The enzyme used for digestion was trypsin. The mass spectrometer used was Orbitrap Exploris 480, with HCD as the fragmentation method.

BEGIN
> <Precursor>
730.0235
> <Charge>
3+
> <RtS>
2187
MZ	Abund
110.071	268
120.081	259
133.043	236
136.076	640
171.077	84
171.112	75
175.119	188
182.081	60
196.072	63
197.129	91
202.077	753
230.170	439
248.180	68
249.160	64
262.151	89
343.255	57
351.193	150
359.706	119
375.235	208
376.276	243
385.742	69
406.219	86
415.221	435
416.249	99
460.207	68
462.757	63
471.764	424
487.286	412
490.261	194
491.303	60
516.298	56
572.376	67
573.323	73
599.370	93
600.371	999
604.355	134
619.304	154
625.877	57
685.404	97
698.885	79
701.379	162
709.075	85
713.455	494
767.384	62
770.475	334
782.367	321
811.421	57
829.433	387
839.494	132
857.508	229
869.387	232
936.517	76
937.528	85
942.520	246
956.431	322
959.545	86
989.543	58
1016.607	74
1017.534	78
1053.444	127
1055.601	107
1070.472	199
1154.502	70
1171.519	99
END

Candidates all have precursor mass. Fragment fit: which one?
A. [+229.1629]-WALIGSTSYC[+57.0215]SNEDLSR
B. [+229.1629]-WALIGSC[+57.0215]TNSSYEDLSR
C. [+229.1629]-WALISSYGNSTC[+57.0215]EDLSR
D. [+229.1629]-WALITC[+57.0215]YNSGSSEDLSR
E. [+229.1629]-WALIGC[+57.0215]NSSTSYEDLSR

Answer B: [+229.1629]-WALIGSC[+57.0215]TNSSYEDLSR. b and y ions matched: 11 for A, 16 for B, 9 for C, 9 for D and 12 for E.

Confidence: almost certain
Ion assignments:
imm(C(cam))	133.04
imm(Y)	136.08
IG internal	171.11
y1	175.12
cleaved tag	230.17
y2	262.15
y3	375.24
b1	416.25
b2	487.29
y4	490.26
a3	572.38
b3	600.37
y5	619.30
b4	713.46
b5	770.48
y6	782.37
b6-H2O	839.49
b6	857.51
y8	956.43
a7	989.54
b7	1017.53
y9-NH3	1053.44
y9	1070.47
y10-NH3	1154.50
y10	1171.52